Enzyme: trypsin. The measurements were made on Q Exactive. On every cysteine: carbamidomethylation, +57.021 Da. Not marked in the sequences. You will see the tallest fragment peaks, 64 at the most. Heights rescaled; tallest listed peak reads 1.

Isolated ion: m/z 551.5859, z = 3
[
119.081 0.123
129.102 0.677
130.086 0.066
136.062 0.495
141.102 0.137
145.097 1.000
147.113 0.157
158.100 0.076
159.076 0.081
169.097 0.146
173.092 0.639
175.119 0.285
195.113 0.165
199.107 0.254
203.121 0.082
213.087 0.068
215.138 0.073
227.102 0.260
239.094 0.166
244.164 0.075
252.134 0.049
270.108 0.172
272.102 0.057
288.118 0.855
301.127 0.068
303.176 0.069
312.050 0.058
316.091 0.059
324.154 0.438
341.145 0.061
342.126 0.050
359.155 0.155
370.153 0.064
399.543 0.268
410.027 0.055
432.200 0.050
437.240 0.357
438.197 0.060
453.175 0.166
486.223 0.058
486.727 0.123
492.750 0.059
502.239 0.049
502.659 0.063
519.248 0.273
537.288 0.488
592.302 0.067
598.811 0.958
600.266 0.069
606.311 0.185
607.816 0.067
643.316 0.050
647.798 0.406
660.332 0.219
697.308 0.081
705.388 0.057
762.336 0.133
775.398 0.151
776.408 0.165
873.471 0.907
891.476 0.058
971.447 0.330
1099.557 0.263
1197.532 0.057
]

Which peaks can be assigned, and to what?
145.097: a2+
598.811: y11-H3PO4++
873.471: y8-H3PO4+
288.118: b3+
173.092: b2+
537.288: y4+
324.154: internal-PPE
647.798: y11++
437.240: y8-H3PO4++
971.447: y8+
175.119: y1+
1099.557: y10-H3PO4+
227.102: internal-PE
199.107: internal-PE-CO
606.311: y5-H3PO4+
270.108: b3-H2O+
195.113: internal-PP
776.408: y7-H3PO4+
359.155: b4+
169.097: internal-AP
141.102: internal-AP-CO
303.176: y2+
341.145: b4-H2O+
438.197: b5-H2O+
486.223: y8++
1197.532: y10+

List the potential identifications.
{"TADAPPEPAVS[Phospho]PHQR": 0.99}

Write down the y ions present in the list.
y1, y2, y4, y8, y10 and y11.

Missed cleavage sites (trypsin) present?
Zero missed sites.

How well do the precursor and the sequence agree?
The calculated m/z comes out at 551.5858, for an error of +0.2 ppm.

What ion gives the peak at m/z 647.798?
The peak at m/z 647.798 is y11++: the last 11 residues (PPEPAVSPHQR), charge 2+.